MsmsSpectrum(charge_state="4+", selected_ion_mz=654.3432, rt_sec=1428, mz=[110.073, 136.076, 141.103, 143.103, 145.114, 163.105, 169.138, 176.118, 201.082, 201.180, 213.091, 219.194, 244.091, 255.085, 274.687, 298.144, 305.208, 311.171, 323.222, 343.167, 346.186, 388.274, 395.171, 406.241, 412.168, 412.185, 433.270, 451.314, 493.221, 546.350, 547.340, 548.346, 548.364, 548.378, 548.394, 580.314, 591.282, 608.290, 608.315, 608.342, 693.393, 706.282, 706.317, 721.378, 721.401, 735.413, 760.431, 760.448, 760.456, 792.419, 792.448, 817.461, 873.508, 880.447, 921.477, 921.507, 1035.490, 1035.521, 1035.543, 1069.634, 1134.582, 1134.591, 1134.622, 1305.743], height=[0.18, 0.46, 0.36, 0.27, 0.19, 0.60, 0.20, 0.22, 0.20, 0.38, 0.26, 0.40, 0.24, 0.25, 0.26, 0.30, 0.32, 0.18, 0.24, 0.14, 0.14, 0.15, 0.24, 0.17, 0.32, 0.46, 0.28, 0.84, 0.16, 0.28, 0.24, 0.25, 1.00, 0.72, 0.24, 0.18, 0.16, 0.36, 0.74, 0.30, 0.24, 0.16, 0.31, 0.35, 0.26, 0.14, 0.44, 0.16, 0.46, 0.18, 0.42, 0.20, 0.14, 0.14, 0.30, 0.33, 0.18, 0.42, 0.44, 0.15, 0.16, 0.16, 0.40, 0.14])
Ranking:
  (+304.21)-STDIAENVPAENPVIPDPK(+304.21)	very strong
Chemical formula: C101[13C]14H188N28[15N]2O38 | Precursor mass error: -25.8 ppm | Matched intensity: 24% | Bond coverage: 9 of 18 | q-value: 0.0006 | Precursor neutral mass: 2613.344 Da | Residues whose order the peaks leave open: S1-D3, P9-I15, P16-D17
Fragment annotation: 451.314 -> y1; 608.315 -> b3; 548.378 -> y2; 792.448 -> b5; 1035.521 -> b7; 921.477 -> b6; 721.401 -> b4; 274.687 -> y2++; 311.171 -> int NVP; 580.314 -> a3; 760.448 -> y4; 1134.591 -> b8

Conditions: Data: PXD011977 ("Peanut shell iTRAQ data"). Sample species: Arachis hypogaea. The sample: run type: fraction series; material: shell; extract: high-pH reversed-phase peptide fraction; itraq channels: mixed treatment conditions. Protein digestion was performed with trypsin. The instrument in this experiment was TripleTOF 5600.